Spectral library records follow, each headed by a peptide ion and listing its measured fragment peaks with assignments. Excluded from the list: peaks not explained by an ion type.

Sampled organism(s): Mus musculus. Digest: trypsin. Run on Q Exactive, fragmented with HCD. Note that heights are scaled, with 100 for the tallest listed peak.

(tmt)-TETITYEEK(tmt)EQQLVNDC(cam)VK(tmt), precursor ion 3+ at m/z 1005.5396
230.1706; 100.0 [whole tag] / 303.2234; 7.2 [a1] / 331.2177; 13.1 [b1] /
376.2762; 53.1 [y1] / 432.2655; 7.5 [a2] / 460.2611; 22.5 [b2] /
475.3447; 8.8 [y2] / 533.3124; 2.3 [a3] / 543.2975; 2.7 [b3-18] /
561.3093; 22.1 [b3] / 635.3754; 42.9 [y3] / 646.3979; 5.0 [a4] /
656.3834; 4.7 [b4-18] / 674.3928; 13.3 [b4] / 750.4011; 7.7 [y4] /
757.4307; 2.3 [b5-18] / 775.4401; 10.3 [b5] / 841.9478; 8.9 [b10^2] /
864.4434; 18.2 [y5] / 905.9795; 6.2 [b11^2] / 906.4816; 13.0 [b11^2 M+1] /
910.0122; 2.4 [y11^2] / 910.5139; 4.5 [y11^2 M+1] / 920.4890; 2.1 [b6-18] /
963.5140; 12.5 [y6] / 970.0064; 18.7 [b12^2] / 999.8647; 2.3 [prec-17^3] /
1067.5453; 8.8 [b7] / 1076.5970; 12.5 [y7] / 1187.6261; 2.1 [y8-17] /
1190.6248; 2.2 [b16^2] / 1196.5892; 5.7 [b8]
Estimated confidence: very high

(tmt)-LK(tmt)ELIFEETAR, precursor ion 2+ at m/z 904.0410
112.0875; 3.6 [imm R-17] / 120.0812; 16.2 [imm F] / 158.0928; 9.7 [y1-17] /
175.1192; 30.8 [y1] / 230.1705; 100.0 [whole tag] / 315.2605; 8.2 [a1] /
343.2545; 8.8 [b1] / 347.2040; 11.8 [y3] / 476.2476; 16.9 [y4] /
528.3672; 7.8 [b5^2] / 601.8998; 7.1 [b6^2] / 666.4213; 7.3 [b7^2] /
666.9260; 7.8 [b7^2 M+1] / 700.5137; 7.9 [b2] / 730.9430; 10.2 [b8^2] /
829.5574; 10.3 [b3] / 895.0272; 6.1 [prec-18^2] / 914.6469; 3.3 [a4] /
942.6357; 10.8 [b4] / 978.5241; 3.5 [y8] / 1055.7263; 5.6 [b5] /
1331.8391; 2.8 [b7]
Estimated confidence: very high